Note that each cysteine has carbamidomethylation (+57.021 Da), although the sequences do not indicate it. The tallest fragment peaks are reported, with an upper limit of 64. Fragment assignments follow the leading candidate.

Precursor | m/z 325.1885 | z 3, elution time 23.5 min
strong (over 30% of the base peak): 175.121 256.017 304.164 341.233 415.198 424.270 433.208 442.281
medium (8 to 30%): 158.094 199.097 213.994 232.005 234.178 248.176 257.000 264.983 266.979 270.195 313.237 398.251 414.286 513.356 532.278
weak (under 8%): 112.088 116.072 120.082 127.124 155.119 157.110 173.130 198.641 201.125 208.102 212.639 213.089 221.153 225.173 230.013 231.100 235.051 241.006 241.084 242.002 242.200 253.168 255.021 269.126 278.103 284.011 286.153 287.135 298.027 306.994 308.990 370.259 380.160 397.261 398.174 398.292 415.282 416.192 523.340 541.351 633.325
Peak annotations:
y1	175.121
y2	304.164
y3	433.208
y4	532.278
y5	633.325
b2	270.195
b3	341.233
b4	442.281
b5	541.351
y1-H2O	157.110
y1-NH3	158.094
y2-H2O	286.153
y2-NH3	287.135
y3-H2O	415.198
y3-H2O²⁺	208.102
b2-NH3	253.168
b4-H2O	424.270
b4-H2O²⁺	212.639
b5-H2O	523.340
a2	242.200
a3	313.237
a4	414.286
a5	513.356
int. TV-CO	173.130
int. TV	201.125
immonium R-NH3	112.088
Shortlist:
#1 RLATVEER: 0.99
Organism: Homo sapiens
Order not shown by the fragments: R1-L2

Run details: The sample is from Homo sapiens. Enzyme used for proteolysis: trypsin. Fragmented using HCD.